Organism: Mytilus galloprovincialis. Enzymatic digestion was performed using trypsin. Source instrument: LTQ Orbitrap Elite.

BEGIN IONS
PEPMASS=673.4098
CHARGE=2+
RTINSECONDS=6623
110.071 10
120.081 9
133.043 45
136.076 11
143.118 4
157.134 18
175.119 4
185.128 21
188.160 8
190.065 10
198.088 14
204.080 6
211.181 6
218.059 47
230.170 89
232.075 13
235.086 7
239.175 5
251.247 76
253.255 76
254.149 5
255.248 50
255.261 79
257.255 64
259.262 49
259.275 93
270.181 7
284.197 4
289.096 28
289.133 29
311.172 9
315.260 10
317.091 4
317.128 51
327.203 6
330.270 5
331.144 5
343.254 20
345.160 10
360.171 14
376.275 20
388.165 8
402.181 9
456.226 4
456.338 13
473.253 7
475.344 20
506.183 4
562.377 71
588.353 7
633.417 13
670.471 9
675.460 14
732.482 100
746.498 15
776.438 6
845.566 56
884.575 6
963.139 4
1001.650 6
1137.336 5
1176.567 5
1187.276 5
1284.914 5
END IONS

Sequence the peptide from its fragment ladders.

With m/z 673.4098 and charge 2+, the precursor has a neutral mass of 1344.805 Da.

Series: y; read from: C-terminus; start: water plus a proton (19.018):
y2 475.344: +456.326 = a gap that fits K(+229.16) + V (order open)
y3 562.377: +87.033 = S
y4 675.460: +113.083 = L/I
y5 732.482: +57.022 = G
y6 845.566: +113.084 = L/I
y(n) 1001.650: +156.084 = a gap that fits R, or G + V (order open)
Last y ion to whole peptide (MH+): 344.16 = a gap, left open

For the b series, read from the N-terminus and start from a proton (1.007):
b2 185.128: +184.121 = a gap that fits A + L/I (order open)
b3 345.160: +160.032 = C(+57.02)
b4 402.181: +57.021 = G

b 402.181 plus y 845.566 differs from the neutral mass plus two protons by 99.07 = V

That gives <gap 184.121>C[Carbamidomethyl]GVLGLS<gap 456.326>; these steps do not settle the rest. Mass does not tell L from I, so L stands for either.

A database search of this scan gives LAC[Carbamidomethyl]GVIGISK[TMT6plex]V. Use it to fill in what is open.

184.121 = LA (calculated 184.121)
456.326 = K[TMT6plex]V (calculated 456.326)
The whole peptide comes to 1344.800 Da, against 1344.805 measured.

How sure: 99%
Fragment annotation: 133.043 imm C(cam); 157.134 a2; 185.128 b2; 230.170 intact tag; 270.181 internal GVI; 284.197 internal IGI; 289.096 internal AC[Carbamidomethyl]G; 317.128 internal C[Carbamidomethyl]GV; 327.203 internal GVIG; 345.160 b3; 388.165 internal AC[Carbamidomethyl]GV; 402.181 b4; 475.344 y2; 562.377 y3; 675.460 y4; 732.482 y5; 845.566 y6; 1001.650 y8